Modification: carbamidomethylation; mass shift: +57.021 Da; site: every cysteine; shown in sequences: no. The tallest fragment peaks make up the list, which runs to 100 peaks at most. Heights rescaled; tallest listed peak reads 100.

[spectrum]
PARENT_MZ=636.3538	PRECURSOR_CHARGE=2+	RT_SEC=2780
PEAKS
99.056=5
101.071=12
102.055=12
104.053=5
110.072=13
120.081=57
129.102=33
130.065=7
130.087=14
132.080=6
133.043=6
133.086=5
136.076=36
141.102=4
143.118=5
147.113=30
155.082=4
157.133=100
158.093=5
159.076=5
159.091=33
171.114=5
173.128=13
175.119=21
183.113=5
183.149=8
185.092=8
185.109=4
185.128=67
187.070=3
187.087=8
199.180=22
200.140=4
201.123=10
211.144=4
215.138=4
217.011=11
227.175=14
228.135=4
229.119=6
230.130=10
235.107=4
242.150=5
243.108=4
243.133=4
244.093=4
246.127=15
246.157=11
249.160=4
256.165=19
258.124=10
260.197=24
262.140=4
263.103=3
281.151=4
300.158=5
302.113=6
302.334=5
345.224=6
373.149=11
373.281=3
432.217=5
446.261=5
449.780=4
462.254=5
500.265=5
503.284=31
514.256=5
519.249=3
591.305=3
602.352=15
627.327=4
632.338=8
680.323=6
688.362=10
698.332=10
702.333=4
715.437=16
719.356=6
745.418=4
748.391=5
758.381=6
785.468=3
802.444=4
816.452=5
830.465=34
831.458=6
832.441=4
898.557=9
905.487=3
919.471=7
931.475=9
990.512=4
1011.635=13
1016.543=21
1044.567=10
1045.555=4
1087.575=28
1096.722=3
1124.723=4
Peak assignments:
147.11 → y1
260.20 → y2
446.26 → y4
503.28 → y5
602.35 → y6
715.44 → y7
830.47 → y8
1016.54 → y9
1087.58 → y10
185.13 → b2
256.17 → b3
129.10 → y1-H2O
130.09 → y1-NH3
500.27 → y9-NH3^2
157.13 → a2
244.09 → GGE internal
300.16 → GEL internal
373.15 → AWD internal
102.06 → immonium E
159.09 → immonium W
Peptide: AIAWDLVGGELK (99%)
Elemental formula: C59H94N14O17; Error: +0.7 ppm; Share of listed intensity explained: 46%; Measured neutral mass: 1270.693 Da; Order not shown by the fragments: A1-I2, G9-E10
Probable co-eluting peptide: FGLRPTILLLK (2+, m/z 635.92): y3 373.28, b7 785.47, b9 1011.64, b10 1124.72

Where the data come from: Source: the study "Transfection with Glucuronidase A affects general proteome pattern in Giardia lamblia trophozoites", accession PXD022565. Sample from Giardia duodenalis assemblage B. The enzyme used for digestion was trypsin. Instrument = Q Exactive HF; fragmentation = HCD.